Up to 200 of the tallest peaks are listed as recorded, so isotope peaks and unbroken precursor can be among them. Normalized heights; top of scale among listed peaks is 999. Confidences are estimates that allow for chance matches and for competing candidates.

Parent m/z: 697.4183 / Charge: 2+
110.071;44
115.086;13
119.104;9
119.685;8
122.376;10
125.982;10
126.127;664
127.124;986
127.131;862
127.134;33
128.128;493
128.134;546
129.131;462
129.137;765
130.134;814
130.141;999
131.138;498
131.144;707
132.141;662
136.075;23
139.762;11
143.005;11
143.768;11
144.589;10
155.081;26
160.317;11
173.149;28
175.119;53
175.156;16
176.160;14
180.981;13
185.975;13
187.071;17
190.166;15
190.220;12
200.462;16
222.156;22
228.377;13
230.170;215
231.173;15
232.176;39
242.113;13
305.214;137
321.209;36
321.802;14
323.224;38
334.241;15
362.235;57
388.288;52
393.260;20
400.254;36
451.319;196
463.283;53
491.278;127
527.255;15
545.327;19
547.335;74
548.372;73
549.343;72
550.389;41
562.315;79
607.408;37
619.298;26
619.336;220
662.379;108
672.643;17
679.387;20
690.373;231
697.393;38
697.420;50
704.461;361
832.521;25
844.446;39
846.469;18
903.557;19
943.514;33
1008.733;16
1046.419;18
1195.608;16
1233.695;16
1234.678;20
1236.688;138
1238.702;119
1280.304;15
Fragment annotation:
m/z 451.319: y1 +K(+304.21)
m/z 550.389: y2 +V
m/z 607.408: y3 +G
m/z 704.461: y4 +P
m/z 832.521: y6 +GA
m/z 903.557: y7 +A
m/z 362.235: b1 +(+304.21)-G
m/z 491.278: b2 +E
m/z 562.315: b3 +A
m/z 619.336: b4 +G
m/z 690.373: b5 +A
m/z 844.446: b7 +PG
m/z 943.514: b8 +V
m/z 334.241: a1
m/z 463.283: a2
m/z 662.379: a5
m/z 697.420: p²⁺
m/z 155.081: int PG
m/z 305.214: tag ion
m/z 126.127: reporter ion
m/z 127.124: reporter ion
m/z 127.131: reporter ion
m/z 127.134: reporter ion
m/z 128.128: reporter ion
m/z 128.134: reporter ion
m/z 129.131: reporter ion
m/z 129.137: reporter ion
m/z 130.134: reporter ion
m/z 130.141: reporter ion
m/z 131.138: reporter ion
m/z 131.144: reporter ion
m/z 132.141: reporter ion
Sequence: (+304.21)-GEAGAPGVK(+304.21), 99%
Monoisotopic mass: 1392.8222 Da | Precursor mass error: -0.1 ppm | Bond coverage: 8 of 8 | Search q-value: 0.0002 | Organism: Mus musculus | Observed mass: 1392.822 Da | Stretches of unproven order: none

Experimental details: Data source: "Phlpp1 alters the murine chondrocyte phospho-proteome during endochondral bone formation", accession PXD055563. The sample is from Mus musculus. Experimental condition: material: chondrocytes; extract: total protein (unenriched); fraction: 02. Protease: trypsin. The experiment used Orbitrap Fusion Lumos as its mass spectrometer.